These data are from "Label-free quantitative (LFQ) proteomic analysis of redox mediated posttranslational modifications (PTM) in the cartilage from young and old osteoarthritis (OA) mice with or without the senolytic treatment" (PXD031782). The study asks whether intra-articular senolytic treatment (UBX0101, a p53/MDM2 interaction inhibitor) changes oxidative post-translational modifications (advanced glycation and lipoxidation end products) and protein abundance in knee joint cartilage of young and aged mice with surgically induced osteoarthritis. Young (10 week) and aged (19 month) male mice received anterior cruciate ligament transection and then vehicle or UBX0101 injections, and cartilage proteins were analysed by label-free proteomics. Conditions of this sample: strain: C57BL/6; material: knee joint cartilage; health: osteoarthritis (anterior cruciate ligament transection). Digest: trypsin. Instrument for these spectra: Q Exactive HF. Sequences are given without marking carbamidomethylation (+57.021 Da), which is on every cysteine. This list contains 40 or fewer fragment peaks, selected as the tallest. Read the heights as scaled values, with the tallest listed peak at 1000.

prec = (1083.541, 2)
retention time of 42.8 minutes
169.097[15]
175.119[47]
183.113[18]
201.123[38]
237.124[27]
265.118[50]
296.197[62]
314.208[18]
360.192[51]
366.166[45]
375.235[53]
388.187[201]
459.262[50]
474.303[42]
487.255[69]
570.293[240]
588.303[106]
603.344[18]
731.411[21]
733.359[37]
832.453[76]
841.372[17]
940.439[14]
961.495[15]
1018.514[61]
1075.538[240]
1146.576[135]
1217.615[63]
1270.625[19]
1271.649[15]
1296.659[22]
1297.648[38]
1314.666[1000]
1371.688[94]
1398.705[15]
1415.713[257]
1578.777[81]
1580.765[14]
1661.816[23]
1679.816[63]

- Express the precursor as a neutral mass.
  (m/z − 1.00728) × 2 = 2165.067 Da.

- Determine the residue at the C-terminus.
  R, arginine.

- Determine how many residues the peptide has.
  20 amino acid residues.

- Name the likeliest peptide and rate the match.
  (pyro)-QYLVTYTPAAGGETQEVTVR - 99%

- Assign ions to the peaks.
  PA internal at 169.097 | y1 at 175.119 | VT-18 internal at 183.113 | VT internal at 201.123 | TY-28 internal at 237.124 | TY internal at 265.118 | LVT-18 internal at 296.197 | LVT internal at 314.208 | a3 at 360.192 | TYT internal at 366.166 | y3 at 375.235 | b3 at 388.187 | a4 at 459.262 | y4 at 474.303 | b4 at 487.255 | b5-18 at 570.293 | b5 at 588.303 | y5 at 603.344 | y6 at 731.411 | b6-18 at 733.359 | y7 at 832.453 | y8 at 961.495 | y9 at 1018.514 | y10 at 1075.538 | y11 at 1146.576 | y12 at 1217.615 | y13-18 at 1296.659 | y13-17 at 1297.648 | y13 at 1314.666 | y14 at 1415.713 | y15 at 1578.777 | y16-18 at 1661.816 | y16 at 1679.816

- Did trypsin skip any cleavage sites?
  Missed cleavages: none.

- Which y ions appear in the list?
  y1, y3, y4, y5, y6, y7, y8, y9, y10, y11, y12, y13, y14, y15 and y16.

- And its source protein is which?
  Collagen alpha-1(XII) chain (Col12a1, Q60847), residues 843 to 862.